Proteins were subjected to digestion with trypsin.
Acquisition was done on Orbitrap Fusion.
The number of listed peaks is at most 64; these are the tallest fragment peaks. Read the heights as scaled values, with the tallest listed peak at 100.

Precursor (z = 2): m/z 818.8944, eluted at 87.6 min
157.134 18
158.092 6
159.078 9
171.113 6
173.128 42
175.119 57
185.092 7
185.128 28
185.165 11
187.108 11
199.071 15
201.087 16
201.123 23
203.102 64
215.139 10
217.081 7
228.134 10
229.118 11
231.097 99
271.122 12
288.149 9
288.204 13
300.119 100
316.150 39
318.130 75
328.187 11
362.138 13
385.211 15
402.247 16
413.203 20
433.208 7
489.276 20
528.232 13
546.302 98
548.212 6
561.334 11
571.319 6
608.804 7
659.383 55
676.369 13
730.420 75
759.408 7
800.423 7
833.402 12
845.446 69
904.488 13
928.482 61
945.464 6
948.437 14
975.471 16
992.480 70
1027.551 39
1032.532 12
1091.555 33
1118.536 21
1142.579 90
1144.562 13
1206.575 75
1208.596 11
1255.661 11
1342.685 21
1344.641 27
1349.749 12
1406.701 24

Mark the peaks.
{"y_1": 175.119, "y_2": 288.204, "y_3": 402.247, "y_4": 489.276, "y_5": 546.302, "y_6": 659.383, "y_7": 730.420, "y_8": 845.446, "y_9": 992.480, "y_10": 1091.555, "y_11": 1206.575, "y_13": 1406.701, "b_2": 231.097, "b_3": 318.130, "y_1-NH3": 158.092, "y_9-CH4SO": 928.482, "y_10-CH4SO": 1027.551, "y_11-CH4SO": 1142.579, "y_12-CH4SO": 1255.661, "b_3-H2O": 300.119, "b_4-H2O": 413.203, "b_5-H2O": 528.232, "a_2": 203.102, "int. AL-CO": 157.134, "int. LG": 171.113, "int. SI-CO": 173.128, "int. AL": 185.128, "int. ES-H2O": 199.071, "int. SI": 201.123, "int. ES": 217.081, "int. NI": 228.134, "int. ID": 229.118, "int. SID": 316.150, "int. IDV": 328.187, "int. DVM[Oxidation]": 362.138}

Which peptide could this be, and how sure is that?
#1 TESIDVM[Oxidation]DALGSNIR (very high)

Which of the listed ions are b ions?
b2 and b3.